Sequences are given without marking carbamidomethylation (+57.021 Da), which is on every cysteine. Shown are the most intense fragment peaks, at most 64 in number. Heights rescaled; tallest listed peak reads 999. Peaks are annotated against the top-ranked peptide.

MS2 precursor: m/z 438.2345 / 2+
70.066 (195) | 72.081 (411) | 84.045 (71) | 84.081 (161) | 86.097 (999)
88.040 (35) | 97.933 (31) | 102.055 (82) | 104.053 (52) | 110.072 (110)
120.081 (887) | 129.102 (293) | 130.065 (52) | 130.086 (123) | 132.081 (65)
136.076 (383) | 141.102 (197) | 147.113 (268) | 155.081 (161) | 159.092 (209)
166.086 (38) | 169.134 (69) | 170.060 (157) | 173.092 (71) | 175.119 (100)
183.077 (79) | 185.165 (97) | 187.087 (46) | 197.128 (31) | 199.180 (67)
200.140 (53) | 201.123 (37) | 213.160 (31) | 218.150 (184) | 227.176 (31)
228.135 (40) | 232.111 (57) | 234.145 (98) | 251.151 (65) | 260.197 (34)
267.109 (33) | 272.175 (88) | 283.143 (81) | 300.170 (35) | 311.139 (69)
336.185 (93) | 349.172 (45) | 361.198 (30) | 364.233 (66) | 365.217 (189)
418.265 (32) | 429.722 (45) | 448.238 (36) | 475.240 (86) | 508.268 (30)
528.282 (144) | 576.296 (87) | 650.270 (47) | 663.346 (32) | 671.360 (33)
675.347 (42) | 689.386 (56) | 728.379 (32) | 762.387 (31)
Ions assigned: {"72.08": "imm V", "84.08": "imm K-NH3", "86.10": "imm L/I", "88.04": "imm D", "129.10": "y1-H2O+", "130.09": "y1-NH3+", "147.11": "y1+", "159.09": "imm W", "201.12": "y4-NH3++", "260.20": "y2+", "336.19": "y7-H2O++", "418.27": "y4+", "429.72": "precursor-NH3++", "671.36": "y7-H2O+", "689.39": "y7+"}
Peptide call: WGVDASLK
Est. probability: 0.80
Precursor neutral mass: 874.454 Da

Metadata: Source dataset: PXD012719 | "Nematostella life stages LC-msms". Organism of origin: Nematostella vectensis. Protease: trypsin. Fragmentation by HCD; spectra measured on Q Exactive.